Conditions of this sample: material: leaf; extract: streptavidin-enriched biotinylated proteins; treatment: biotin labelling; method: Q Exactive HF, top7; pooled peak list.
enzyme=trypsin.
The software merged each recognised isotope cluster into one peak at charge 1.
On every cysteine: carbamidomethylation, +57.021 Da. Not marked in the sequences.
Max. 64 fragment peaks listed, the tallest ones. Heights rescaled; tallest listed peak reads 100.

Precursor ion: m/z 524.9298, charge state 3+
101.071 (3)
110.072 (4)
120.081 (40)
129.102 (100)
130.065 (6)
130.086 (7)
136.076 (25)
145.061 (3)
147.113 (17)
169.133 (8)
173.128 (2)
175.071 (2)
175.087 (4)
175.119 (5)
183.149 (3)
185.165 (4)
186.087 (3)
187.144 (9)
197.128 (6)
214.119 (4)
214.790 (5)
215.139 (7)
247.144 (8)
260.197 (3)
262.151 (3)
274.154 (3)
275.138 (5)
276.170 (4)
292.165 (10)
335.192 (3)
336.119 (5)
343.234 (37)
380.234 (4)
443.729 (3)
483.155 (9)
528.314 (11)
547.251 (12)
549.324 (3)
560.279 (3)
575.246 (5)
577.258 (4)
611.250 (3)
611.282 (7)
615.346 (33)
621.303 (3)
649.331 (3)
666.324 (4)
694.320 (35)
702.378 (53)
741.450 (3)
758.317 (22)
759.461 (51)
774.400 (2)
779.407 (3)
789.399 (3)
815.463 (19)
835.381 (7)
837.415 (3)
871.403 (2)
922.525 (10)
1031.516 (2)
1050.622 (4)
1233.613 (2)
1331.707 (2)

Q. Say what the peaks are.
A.
147.113: y1 +K
343.234: y3 +PV
528.314: y5 +GQ
615.346: y6 +S
702.378: y7 +S
815.463: y8 +I
276.170: b2 +FK
611.282: b5 +DGY
758.317: b6 +M[+15.9949]
871.403: b7 +I
129.102: y1-H2O
130.086: y1-NH3
1233.613: y12-CH4SO
694.320: b6-CH4SO
145.061: internal SG
169.133: internal PV-CO
175.071: internal SS
186.087: internal GQ
197.128: internal PV
336.119: internal DGY
483.155: internal DGYM[+15.9949]
101.071: immonium Q
120.081: immonium F
136.076: immonium Y

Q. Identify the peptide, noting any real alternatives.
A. FKDGYM[+15.9949]ISSGQPVK, very strong

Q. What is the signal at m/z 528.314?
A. That's y5 at m/z 528.314, in other words the last 5 residues (GQPVK), charge 1+.

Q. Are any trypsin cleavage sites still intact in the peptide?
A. Cleavage did not occur after K2; the total is 1.